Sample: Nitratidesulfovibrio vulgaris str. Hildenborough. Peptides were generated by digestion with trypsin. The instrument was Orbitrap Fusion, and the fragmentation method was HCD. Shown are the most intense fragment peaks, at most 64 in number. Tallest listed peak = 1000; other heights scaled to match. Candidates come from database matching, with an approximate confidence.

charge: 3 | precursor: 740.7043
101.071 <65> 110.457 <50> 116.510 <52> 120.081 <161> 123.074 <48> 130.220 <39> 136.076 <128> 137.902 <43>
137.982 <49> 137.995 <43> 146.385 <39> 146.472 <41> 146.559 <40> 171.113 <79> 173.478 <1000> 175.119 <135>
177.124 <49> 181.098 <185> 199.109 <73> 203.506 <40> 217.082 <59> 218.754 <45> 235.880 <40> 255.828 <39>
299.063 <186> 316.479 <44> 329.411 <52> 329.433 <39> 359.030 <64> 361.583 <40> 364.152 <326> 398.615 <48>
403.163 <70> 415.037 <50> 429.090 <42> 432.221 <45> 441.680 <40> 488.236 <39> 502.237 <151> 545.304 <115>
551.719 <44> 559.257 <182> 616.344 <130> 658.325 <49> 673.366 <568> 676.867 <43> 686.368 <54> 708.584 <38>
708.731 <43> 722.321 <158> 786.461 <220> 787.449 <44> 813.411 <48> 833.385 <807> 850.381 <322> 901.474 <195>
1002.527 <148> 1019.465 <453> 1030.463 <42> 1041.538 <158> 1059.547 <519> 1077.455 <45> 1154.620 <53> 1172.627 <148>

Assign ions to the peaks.
673.366: y6, 1059.547: y10, 850.381: b8, 901.474: y8, 181.098: b2-CH4SO, 559.257: b6, 1041.538: y10-H2O, 722.321: b7, 502.237: b5, 1002.527: y9, 1172.627: y11, 175.119: y1, 616.344: y5, 136.076: immonium Y, 545.304: y4, 171.113: internal AV, 199.109: internal PT, 403.163: b4, 101.071: immonium Q, 217.082: internal TD, 1154.620: y11-H2O, 658.325: b7-CH4SO, 432.221: y3, 676.867: y13-H2O(2+), 1030.463: b10-H2O

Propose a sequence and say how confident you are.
{"M[+15.9949]PSAVGYQPTLGTDLGALQER": "99%"}

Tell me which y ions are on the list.
y1, y3, y4, y5, y6, y8, y9, y10 and y11.

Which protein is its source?
ATP synthase subunit beta (atpD, Q72E04), residues 269 to 289.

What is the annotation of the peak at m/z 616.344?
That's y5 at m/z 616.344, in other words the last 5 residues (ALQER), charge 1+.